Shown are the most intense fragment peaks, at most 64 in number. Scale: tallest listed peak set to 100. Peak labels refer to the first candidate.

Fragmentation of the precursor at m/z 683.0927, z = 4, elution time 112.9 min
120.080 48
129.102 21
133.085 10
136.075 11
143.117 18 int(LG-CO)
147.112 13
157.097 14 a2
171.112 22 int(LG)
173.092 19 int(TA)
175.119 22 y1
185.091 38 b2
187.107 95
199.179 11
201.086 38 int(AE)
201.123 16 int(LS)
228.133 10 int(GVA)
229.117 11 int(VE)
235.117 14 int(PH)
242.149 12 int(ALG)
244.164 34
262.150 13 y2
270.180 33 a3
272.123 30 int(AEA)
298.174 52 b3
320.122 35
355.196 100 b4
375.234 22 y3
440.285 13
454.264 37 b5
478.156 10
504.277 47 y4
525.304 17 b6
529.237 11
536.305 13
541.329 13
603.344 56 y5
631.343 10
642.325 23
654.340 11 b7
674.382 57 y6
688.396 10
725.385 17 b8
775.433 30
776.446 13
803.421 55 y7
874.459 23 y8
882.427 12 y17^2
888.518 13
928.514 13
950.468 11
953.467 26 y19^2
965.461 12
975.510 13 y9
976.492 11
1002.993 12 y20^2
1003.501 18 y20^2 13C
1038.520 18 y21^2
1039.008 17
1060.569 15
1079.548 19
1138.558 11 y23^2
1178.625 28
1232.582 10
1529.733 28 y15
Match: [Acetyl]-AALGVAEAVAAPHPAEGAETAEAVELSR, high
Intensity explained: 62%
From protein: Dynein axonemal assembly factor 5 (DNAAF5, Q86Y56)
Residues: 2-29
Organism: Homo sapiens

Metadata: This one is from Homo sapiens. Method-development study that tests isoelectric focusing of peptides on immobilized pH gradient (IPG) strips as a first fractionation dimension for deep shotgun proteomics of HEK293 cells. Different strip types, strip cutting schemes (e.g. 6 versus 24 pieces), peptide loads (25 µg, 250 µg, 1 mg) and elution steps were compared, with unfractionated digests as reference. Conditions of this sample: run type: fraction series; strain: HEK293; material: cells; dose: 1 mg peptide; fraction: 01. Cleavage enzyme: trypsin. The data were collected using HCD fragmentation.